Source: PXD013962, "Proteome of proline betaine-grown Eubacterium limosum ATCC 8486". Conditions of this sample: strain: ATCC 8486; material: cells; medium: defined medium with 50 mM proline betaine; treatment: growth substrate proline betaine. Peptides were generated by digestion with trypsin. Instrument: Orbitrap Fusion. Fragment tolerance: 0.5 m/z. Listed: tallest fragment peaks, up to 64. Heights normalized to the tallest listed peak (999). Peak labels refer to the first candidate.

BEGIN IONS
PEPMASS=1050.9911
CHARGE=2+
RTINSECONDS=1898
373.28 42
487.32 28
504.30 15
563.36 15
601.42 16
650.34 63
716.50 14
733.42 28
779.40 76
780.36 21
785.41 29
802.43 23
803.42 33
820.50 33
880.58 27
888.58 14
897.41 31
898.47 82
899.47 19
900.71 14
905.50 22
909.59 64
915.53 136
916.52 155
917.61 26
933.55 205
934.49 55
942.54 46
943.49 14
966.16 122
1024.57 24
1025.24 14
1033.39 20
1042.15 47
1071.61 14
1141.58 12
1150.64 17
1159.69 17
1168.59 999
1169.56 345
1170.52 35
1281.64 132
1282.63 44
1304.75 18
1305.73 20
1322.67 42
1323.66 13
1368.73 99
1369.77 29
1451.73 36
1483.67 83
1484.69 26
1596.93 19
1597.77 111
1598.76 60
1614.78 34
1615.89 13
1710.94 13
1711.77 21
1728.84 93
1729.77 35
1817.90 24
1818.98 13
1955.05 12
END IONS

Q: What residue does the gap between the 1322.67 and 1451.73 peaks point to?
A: Observed difference: 129.06. Matching residue: glutamate (E). Residue mass: 129.04.

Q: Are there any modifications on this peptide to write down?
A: No modification to report.

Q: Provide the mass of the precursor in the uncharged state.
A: M = (m/z − 1.00728) × 2 = 2099.968 Da.

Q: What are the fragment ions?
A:
m/z 373.28: y3 +PEK
m/z 487.32: y4 +N
m/z 650.34: y5 +Y
m/z 779.40: y6 +E
m/z 942.54: y7 +Y
m/z 1071.61: y8 +E
m/z 1168.59: y9 +P
m/z 1281.64: y10 +L
m/z 1368.73: y11 +S
m/z 1483.67: y12 +D
m/z 1597.77: y13 +N
m/z 1817.90: y15 +GY
m/z 909.59: y15++
m/z 966.16: y16++ +L
m/z 504.30: b5
m/z 733.42: b7 +ND
m/z 820.50: b8 +S
m/z 933.55: b9 +L
m/z 1159.69: b11 +PE
m/z 1322.67: b12 +Y
m/z 1451.73: b13 +E
m/z 1614.78: b14 +Y
m/z 1728.84: b15 +N
m/z 802.43: b8-H2O
m/z 803.42: b8-NH3
m/z 915.53: b9-H2O
m/z 916.52: b9-NH3
m/z 1141.58: b11-H2O
m/z 1711.77: b15-NH3
m/z 905.50: a9
m/z 1042.15: prec-H2O++
m/z 780.36: y6 iso1
m/z 917.61: b9-NH3 iso1
m/z 934.49: b9 iso1
m/z 943.49: y7 iso1
m/z 1169.56: y9 iso1
m/z 1282.63: y10 iso1
m/z 1323.66: b12 iso1
m/z 1369.77: y11 iso1
m/z 1484.69: y12 iso1
m/z 1598.76: y13 iso1
m/z 1615.89: b14 iso1
m/z 1729.77: b15 iso1
m/z 1818.98: y15 iso1

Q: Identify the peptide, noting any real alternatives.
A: GLLGYNDSLPEYEYNPEK (prob. 99%)

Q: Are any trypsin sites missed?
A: The peptide contains none.

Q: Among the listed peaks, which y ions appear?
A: y3, y4, y5, y6, y7, y8, y9, y10, y11, y12, y13, y15 and y16.